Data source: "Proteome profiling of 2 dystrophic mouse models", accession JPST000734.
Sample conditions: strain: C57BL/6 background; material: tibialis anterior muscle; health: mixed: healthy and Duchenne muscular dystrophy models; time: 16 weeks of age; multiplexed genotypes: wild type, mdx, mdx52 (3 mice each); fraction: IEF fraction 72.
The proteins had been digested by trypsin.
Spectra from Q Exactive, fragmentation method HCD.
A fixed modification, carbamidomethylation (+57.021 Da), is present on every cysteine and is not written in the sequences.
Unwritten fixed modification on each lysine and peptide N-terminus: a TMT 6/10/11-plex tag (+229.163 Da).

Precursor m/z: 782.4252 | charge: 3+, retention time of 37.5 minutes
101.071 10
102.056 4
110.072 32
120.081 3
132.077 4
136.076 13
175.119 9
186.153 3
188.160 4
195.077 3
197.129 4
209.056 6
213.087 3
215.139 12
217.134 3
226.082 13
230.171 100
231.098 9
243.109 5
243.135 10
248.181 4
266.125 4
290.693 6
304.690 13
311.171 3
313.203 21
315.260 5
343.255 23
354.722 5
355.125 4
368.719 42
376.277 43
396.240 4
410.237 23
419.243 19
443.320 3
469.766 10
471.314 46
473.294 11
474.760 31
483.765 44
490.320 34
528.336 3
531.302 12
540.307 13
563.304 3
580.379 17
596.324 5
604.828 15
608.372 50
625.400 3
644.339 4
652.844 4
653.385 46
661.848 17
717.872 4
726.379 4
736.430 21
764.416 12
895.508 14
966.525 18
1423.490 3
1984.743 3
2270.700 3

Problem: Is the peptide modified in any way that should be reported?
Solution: No, none to report.

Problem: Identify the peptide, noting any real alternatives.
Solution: LQHQTELENQLEYNK
How sure: 0.99
Lower-ranked matches: none

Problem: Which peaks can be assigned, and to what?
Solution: 230.171 intact tag, 608.372 b3, 653.385 y3, 471.314 b2, 483.765 b6 2+, 376.277 y1, 368.719 b4 2+, 490.320 y2, 110.072 imm. H, 474.760 b6-H2O 2+, 410.237 b5-H2O 2+, 343.255 b1, 736.430 b4, 419.243 b5 2+, 966.525 b6, 580.379 a3, 661.848 b9 2+, 604.828 b8 2+, 895.508 y5, 136.076 imm. Y, 540.307 b7 2+, 304.690 b3 2+, 215.139 internal EL-CO, 531.302 b7-H2O 2+, 764.416 y4-H2O, 473.294 y2-NH3, 243.135 internal EL, 101.071 imm. Q, 231.098 internal TE, 315.260 a1, 243.109 internal NQ, 652.844 b9-H2O 2+, 266.125 internal QH, 102.056 imm. E, 443.320 a2, 213.087 internal TE-H2O

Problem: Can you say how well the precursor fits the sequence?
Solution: Compared with the calculated m/z (782.4216), the error amounts to +4.6 ppm.

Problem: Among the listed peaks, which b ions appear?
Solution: b1, b2, b3, b4, b5, b6, b7, b8 and b9.